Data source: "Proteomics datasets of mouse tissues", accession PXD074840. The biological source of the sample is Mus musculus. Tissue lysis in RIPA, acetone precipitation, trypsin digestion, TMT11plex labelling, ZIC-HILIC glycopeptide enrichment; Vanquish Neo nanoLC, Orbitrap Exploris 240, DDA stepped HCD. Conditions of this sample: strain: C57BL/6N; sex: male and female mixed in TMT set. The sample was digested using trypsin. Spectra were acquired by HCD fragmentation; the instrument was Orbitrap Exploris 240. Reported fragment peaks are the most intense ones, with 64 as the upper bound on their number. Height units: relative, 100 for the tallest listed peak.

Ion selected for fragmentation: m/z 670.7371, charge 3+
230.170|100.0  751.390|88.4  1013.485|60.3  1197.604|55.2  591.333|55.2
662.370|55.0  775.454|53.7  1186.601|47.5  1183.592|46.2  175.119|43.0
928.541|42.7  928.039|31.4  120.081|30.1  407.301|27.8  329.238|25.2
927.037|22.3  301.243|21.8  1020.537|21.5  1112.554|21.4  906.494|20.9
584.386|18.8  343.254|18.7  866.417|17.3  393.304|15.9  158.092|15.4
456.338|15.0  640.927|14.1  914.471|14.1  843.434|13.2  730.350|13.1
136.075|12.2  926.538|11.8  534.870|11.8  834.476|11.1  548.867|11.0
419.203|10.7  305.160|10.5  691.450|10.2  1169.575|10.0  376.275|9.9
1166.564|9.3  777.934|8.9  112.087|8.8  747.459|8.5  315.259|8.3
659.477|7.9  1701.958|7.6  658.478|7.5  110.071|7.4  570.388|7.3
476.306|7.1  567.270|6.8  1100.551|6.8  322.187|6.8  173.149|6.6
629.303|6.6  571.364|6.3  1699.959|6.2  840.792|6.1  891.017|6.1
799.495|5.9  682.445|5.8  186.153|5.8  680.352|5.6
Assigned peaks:
y1+ +R 175.119
y5+ 629.303
y6+ +T 730.350
y7+ +L 843.434
y8+ +A 914.471
y9+ +W 1100.551
y10+ +P 1197.604
y11++ +K(tmt) 777.934
y12++ +L 834.476
b1+ +(tmt)-L 343.254
b2+ +L 456.338
b3++ +K(tmt) 407.301
b5++ +PW 548.867
b6++ +A 584.386
b7++ +L 640.927
b8++ +T 691.450
y1-NH3+ 158.092
b8-H2O++ 682.445
b10-H2O++ 799.495
a1+ 315.259
imm. R-NH3 112.087
imm. F 120.081
imm. Y 136.075
cleaved tag 230.170
Proposed peptides: {"(tmt)-LLK(tmt)PWALTFSYGR": "99%"}
Chemical formula: C92[13C]8H154N20[15N]2O21 | Theoretical neutral mass: 2009.1868 Da | Mass error: +1.3 ppm | Matched intensity: 36% | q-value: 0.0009 | Cleavage: one end was not made by the enzyme | Order taken from the database: F9-G12